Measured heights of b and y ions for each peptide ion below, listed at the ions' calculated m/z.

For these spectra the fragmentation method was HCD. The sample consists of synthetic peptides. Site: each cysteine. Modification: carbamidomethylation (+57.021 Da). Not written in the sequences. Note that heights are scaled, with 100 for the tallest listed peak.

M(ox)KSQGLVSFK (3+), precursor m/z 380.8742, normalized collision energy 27
147.1128 / 37 "y1"
240.6445 / 8 "y4++"
274.6285 / 2 "b5++"
276.1376 / 4 "b2"
294.1812 / 23 "y2"
381.2133 / 100 "y3"
433.2425 / 1 "y8++"
480.2816 / 61 "y4"
548.2497 / 17 "b5"
593.3657 / 5 "y5"
650.3872 / 7 "y6"
661.3338 / 8 "b6"

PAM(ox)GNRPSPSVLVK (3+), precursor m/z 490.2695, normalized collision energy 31
147.1128 / 69 "y1"
169.0972 / 39 "b2"
246.1812 / 35 "y2"
316.1326 / 11 "b3"
321.7129 / 1 "y6++"
322.1527 / 8 "b6++"
359.2653 / 9 "y3"
414.1951 / 4 "b8++"
458.3337 / 1 "y4"
462.7214 / 6 "b9++"
506.2375 / 46 "b10++"
555.7717 / 80 "b11++"
577.3380 / 38 "y11++"
612.3137 / 33 "b12++"
642.4185 / 4 "y6"
643.2980 / 2 "b6"
650.8557 / 59 "y12++"
686.3743 / 100 "y13++"
826.5033 / 7 "y8"
827.3829 / 3 "b8"
1011.4677 / 6 "b10"
1110.5360 / 13 "b11"
1223.6201 / 5 "b12"

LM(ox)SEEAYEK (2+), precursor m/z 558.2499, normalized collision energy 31
147.1128 / 25 "y1"
261.1267 / 17 "b2"
276.1554 / 20 "y2"
439.2187 / 9 "y3"
501.7079 / 17 "y8++"
510.2558 / 14 "y4"
639.2985 / 11 "y5"
768.3410 / 8 "y6"
855.3730 / 100 "y7"
1002.4084 / 18 "y8"

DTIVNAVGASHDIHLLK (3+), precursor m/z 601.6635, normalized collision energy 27
147.1128 / 2 "y1"
187.1441 / 2 "y3++"
217.0819 / 18 "b2"
260.1969 / 4 "y2"
330.1660 / 13 "b3"
373.2809 / 3 "y3"
429.2344 / 4 "b4"
438.2585 / 1 "y7++"
481.7745 / 1 "y8++"
510.3398 / 3 "y4"
517.2931 / 2 "y9++"
543.2773 / 1 "b5"
545.8038 / 11 "y10++"
595.3380 / 18 "y11++"
614.3144 / 1 "b6"
623.4239 / 3 "y5"
630.8566 / 16 "y12++"
687.8781 / 74 "y13++"
713.3828 / 1 "b7"
715.8548 / 1 "b14++"
737.4122 / 100 "y14++"
793.9543 / 42 "y15++"
875.5098 / 3 "y7"
962.5418 / 5 "y8"
1033.5789 / 2 "y9"
1090.6003 / 13 "y10"
1189.6688 / 3 "y11"
1260.7059 / 1 "y12"
1374.7488 / 1 "y13"

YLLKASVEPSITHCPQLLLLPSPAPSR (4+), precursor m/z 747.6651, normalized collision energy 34
175.1190 / 3 "y1"
180.1055 / 1 "y3++"
215.6241 / 1 "y4++"
264.1505 / 11 "y5++"
277.1547 / 10 "b2"
307.6665 / 1 "y6++"
356.1928 / 14 "y7++"
359.2037 / 7 "y3"
388.2393 / 1 "b7++"
390.2387 / 3 "b3"
412.7349 / 3 "y8++"
430.2408 / 2 "y4"
452.7606 / 2 "b8++"
501.2870 / 1 "b9++"
518.3337 / 2 "b4"
527.2936 / 27 "y5"
533.9448 / 1 "b14+++"
544.8030 / 1 "b10++"
566.2958 / 1 "b15+++"
589.3708 / 4 "b5"
596.3259 / 1 "y16+++"
608.9819 / 2 "b16+++"
614.3256 / 10 "y6"
646.6766 / 1 "b17+++"
676.4028 / 2 "b6"
711.3784 / 100 "y7"
720.3983 / 1 "b13++"
775.4713 / 2 "b7"
800.4136 / 5 "b14++"
800.4299 / 5 "y22+++"
824.4625 / 7 "y8"
848.9400 / 1 "b15++"
904.5020 / 7 "y25+++"
904.5139 / 7 "b8"
912.9693 / 18 "b16++"
937.5466 / 3 "y9"
969.5113 / 14 "b17++"
1026.0533 / 9 "b18++"
1082.5953 / 3 "b19++"
1139.1375 / 1 "b20++"
1201.6827 / 1 "b11"
1302.7303 / 1 "b12"
1439.7893 / 1 "b13"
1599.8199 / 1 "b14"

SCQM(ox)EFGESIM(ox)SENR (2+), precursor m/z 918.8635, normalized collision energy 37
175.1190 / 27 "y1"
248.0699 / 73 "b2"
289.1619 / 63 "y2"
376.1285 / 63 "b3"
418.2045 / 20 "y3"
505.2365 / 72 "y4"
523.1639 / 32 "b4"
652.2719 / 45 "y5"
765.3560 / 18 "y6"
852.3880 / 54 "y7"
981.4306 / 19 "y8"
1038.4520 / 100 "y9"
1185.5205 / 48 "y10"
1314.5631 / 24 "y11"
1461.5985 / 4 "y12"

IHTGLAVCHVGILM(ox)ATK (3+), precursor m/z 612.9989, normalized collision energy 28
147.1128 / 9 "y1"
248.1605 / 7 "y2"
251.1503 / 96 "b2"
290.1622 / 1 "y5++"
319.1976 / 7 "y3"
352.1979 / 14 "b3"
409.2194 / 2 "b4"
466.2330 / 4 "y4"
493.2786 / 10 "y9++"
495.2529 / 19 "b9++"
522.3035 / 4 "b5"
544.7871 / 8 "b10++"
573.2939 / 12 "y10++"
573.2979 / 12 "b11++"
579.3171 / 12 "y5"
593.3406 / 6 "b6"
622.8281 / 6 "y11++"
629.8399 / 4 "b12++"
658.3467 / 9 "y12++"
692.4011 / 10 "y6"
692.4090 / 10 "b7"
714.8887 / 4 "y13++"
743.3995 / 25 "y14++"
749.4226 / 55 "y7"
759.8996 / 2 "b14++"
793.9233 / 100 "y15++"
795.4182 / 15 "b15++"
848.4910 / 19 "y8"
852.4396 / 10 "b8"
862.4528 / 3 "y16++"
985.5499 / 9 "y9"
989.4985 / 1 "b9"
1145.5806 / 6 "y10"
1145.5884 / 6 "b11"
1244.6489 / 2 "y11"
1315.6860 / 1 "y12"

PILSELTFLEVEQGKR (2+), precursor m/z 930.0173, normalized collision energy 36
175.1190 / 32 "y1"
211.1441 / 100 "b2"
324.2282 / 37 "b3"
360.2354 / 9 "y3"
411.2602 / 13 "b4"
488.2939 / 26 "y4"
540.3028 / 19 "b5"
617.3365 / 15 "y5"
716.4050 / 32 "y6"
845.4476 / 40 "y7"
958.5316 / 49 "y8"
1105.6000 / 57 "y9"
1206.6477 / 86 "y10"
1319.7318 / 35 "y11"
1448.7744 / 18 "y12"
1535.8064 / 34 "y13"
1648.8905 / 17 "y14"

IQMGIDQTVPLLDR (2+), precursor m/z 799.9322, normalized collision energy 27
175.1190 / 10 "y1"
242.1499 / 65 "b2"
290.1459 / 7 "y2"
373.1904 / 9 "b3"
403.2299 / 5 "y3"
430.2119 / 17 "b4"
543.2960 / 7 "b5"
613.3668 / 100 "y5"
679.3608 / 18 "y12++"
712.4352 / 19 "y6"
743.3901 / 7 "y13++"
786.3815 / 2 "b7"
813.4828 / 26 "y7"
887.4291 / 2 "b8"
941.5414 / 20 "y8"
986.4976 / 7 "b9"
1056.5684 / 59 "y9"
1169.6525 / 9 "y10"
1226.6740 / 39 "y11"
1357.7144 / 54 "y12"

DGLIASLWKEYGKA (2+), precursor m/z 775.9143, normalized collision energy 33
173.0557 / 5 "b2"
218.1499 / 8 "y2"
275.1714 / 11 "y3"
286.1397 / 100 "b3"
399.2238 / 18 "b4"
438.2347 / 10 "y4"
441.2294 / 1 "y7++"
470.2609 / 6 "b5"
497.7715 / 1 "y8++"
541.2875 / 4 "y9++"
557.2930 / 5 "b6"
557.3006 / 5 "b10++"
567.2773 / 7 "y5"
576.8060 / 8 "y10++"
633.3481 / 10 "y11++"
667.3430 / 1 "b12++"
670.3770 / 1 "b7"
689.8901 / 2 "y12++"
695.3723 / 11 "y6"
718.4008 / 3 "y13++"
731.3904 / 1 "b13++"
856.4564 / 1 "b8"
881.4516 / 14 "y7"
994.5356 / 6 "y8"
1081.5676 / 16 "y9"
1113.5939 / 3 "b10"
1152.6047 / 24 "y10"
1265.6888 / 5 "y11"
1276.6572 / 2 "b11"
1333.6787 / 1 "b12"

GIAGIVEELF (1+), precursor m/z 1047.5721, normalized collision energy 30
166.0863 / 9 "y1"
171.1128 / 15 "b2"
242.1499 / 41 "b3"
279.1703 / 17 "y2"
299.1714 / 100 "b4"
412.2554 / 52 "b5"
511.3239 / 18 "b6"
640.3665 / 17 "b7"
769.4091 / 31 "b8"
882.4931 / 14 "b9"

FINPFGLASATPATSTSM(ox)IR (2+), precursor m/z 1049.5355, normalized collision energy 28
175.1190 / 7 "y1"
261.1598 / 10 "b2"
375.2027 / 24 "b3"
435.2384 / 2 "y3"
472.2554 / 2 "b4"
522.2704 / 2 "y4"
619.3239 / 2 "b5"
623.3181 / 3 "y5"
676.3453 / 12 "b6"
710.3502 / 10 "y6"
740.3772 / 3 "y15++"
789.4294 / 22 "b7"
811.3978 / 10 "y7"
860.4665 / 20 "b8"
862.4378 / 79 "y17++"
882.4349 / 2 "y8"
919.4593 / 15 "y18++"
947.4985 / 7 "b9"
979.4877 / 100 "y9"
1018.5356 / 7 "b10"
1080.5354 / 49 "y10"
1119.5834 / 9 "b11"
1151.5725 / 33 "y11"
1238.6045 / 60 "y12"
1309.6416 / 62 "y13"
1422.7257 / 11 "y14"
1479.7472 / 17 "y15"
1723.8684 / 5 "y17"